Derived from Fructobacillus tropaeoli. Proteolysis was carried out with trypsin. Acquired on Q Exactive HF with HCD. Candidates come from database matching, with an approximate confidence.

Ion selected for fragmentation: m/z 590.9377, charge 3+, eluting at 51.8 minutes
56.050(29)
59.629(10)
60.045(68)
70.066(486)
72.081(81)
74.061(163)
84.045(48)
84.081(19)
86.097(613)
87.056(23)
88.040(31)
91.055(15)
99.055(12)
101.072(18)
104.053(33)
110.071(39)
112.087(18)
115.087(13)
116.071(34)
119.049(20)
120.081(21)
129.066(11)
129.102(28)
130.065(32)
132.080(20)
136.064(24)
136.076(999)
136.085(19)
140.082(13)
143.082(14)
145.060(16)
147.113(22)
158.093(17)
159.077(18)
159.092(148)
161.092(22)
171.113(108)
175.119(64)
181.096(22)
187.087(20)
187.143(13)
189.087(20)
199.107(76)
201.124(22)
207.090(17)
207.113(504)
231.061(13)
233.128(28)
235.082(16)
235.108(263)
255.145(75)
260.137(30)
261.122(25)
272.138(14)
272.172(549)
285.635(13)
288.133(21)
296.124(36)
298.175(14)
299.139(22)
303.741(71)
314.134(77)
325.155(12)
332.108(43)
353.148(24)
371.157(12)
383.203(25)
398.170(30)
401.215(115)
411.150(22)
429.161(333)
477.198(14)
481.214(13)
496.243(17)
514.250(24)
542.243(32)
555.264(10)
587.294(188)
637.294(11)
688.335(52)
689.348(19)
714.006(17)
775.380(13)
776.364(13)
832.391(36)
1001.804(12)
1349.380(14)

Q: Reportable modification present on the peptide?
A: No modification to report.

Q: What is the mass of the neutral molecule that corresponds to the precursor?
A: M = (m/z − 1.00728) × 3 = 1769.791 Da.

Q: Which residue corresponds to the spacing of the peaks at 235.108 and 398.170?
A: A residue mass of 163.063, that of tyrosine (Y), matches the observed gap of 163.062.

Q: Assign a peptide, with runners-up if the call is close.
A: AYYPTDDLGSTWEPR [confident, 99%]

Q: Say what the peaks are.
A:
* 60.045 = immonium S
* 70.066 = immonium P
* 74.061 = immonium T
* 84.045 = immonium E-H2O
* 86.097 = immonium L/I
* 88.040 = immonium D
* 112.087 = immonium R-NH3
* 136.076 = immonium Y
* 145.060 = int GS
* 158.093 = y1-NH3
* 159.092 = immonium W
* 161.092 = int ST-CO
* 171.113 = int LG
* 175.119 = y1
* 181.096 = int PT-H2O
* 189.087 = int ST
* 199.107 = int PT
* 207.113 = a2
* 231.061 = int DD
* 233.128 = int YP-CO
* 235.108 = b2
* 255.145 = y2-NH3
* 260.137 = int TW-CO
* 261.122 = int YP
* 272.172 = y2
* 285.635 = y4-NH3^2
* 288.133 = int TW
* 296.124 = int PTD-H2O
* 314.134 = int PTD
* 332.108 = int TDD
* 383.203 = y3-H2O
* 398.170 = b3
* 401.215 = y3
* 429.161 = int PTDD
* 477.198 = int YPTD
* 542.243 = int PTDDL
* 587.294 = y4
* 688.335 = y5
* 775.380 = y6
* 832.391 = y7

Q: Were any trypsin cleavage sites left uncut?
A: No missed cleavages.

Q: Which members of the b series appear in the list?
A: b2 and b3.

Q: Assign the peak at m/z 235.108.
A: It is b2 at m/z 235.108: the first 2 residues (AY), charge 1+.